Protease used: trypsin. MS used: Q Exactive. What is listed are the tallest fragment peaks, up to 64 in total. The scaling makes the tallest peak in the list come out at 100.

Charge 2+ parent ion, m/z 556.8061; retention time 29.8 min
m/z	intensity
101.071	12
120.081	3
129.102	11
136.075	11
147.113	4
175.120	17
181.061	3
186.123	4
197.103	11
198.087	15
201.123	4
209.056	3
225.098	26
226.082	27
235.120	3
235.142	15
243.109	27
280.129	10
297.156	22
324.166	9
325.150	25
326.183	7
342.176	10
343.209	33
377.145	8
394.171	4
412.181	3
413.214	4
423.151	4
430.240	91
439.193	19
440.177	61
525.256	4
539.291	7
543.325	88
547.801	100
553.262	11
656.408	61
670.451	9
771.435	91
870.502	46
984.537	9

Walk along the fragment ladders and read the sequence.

Converting the precursor at m/z 556.8061 (2+) to neutral mass gives 1111.598 Da.

The y ions, taken from the C-terminus, build up from water plus a proton (19.018):
y1 175.120: +156.102 = R
y3 343.209: +168.089 = a mass that would fit A + P
y4 430.240: +87.031 = S
y5 543.325: +113.085 = L/I
y6 656.408: +113.083 = L/I
y7 771.435: +115.027 = D
y8 870.502: +99.067 = V
y9 984.537: +114.035 = N
Last y ion to MH+: 128.07 = Q

b series read N-terminus first; origin at a proton (1.007):
b2 243.109: +242.102 = a mass that would fit N + Q
b3 342.176: +99.067 = V

Partial sequence: QNVDLLS(168.089 Da)R. L stands for leucine or isoleucine, which have the same mass.

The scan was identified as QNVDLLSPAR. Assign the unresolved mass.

168.089 = PA (calculated 168.090)
The whole peptide comes to 1111.599 Da, against 1111.598 measured.

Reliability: 99%
What each peak is: 101.071 [a1+]; 175.120 [y1+]; 201.123 [internal LS]; 225.098 [b2-H2O+]; 226.082 [b2-NH3+]; 243.109 [b2+]; 324.166 [b3-H2O+]; 325.150 [b3-NH3+]; 326.183 [y3-NH3+]; 342.176 [b3+]; 343.209 [y3+]; 413.214 [y4-NH3+]; 430.240 [y4+]; 439.193 [b4-H2O+]; 440.177 [b4-NH3+]; 543.325 [y5+]; 547.801 [precursor-H2O++]; 553.262 [b5-NH3+]; 656.408 [y6+]; 771.435 [y7+]; 870.502 [y8+]; 984.537 [y9+]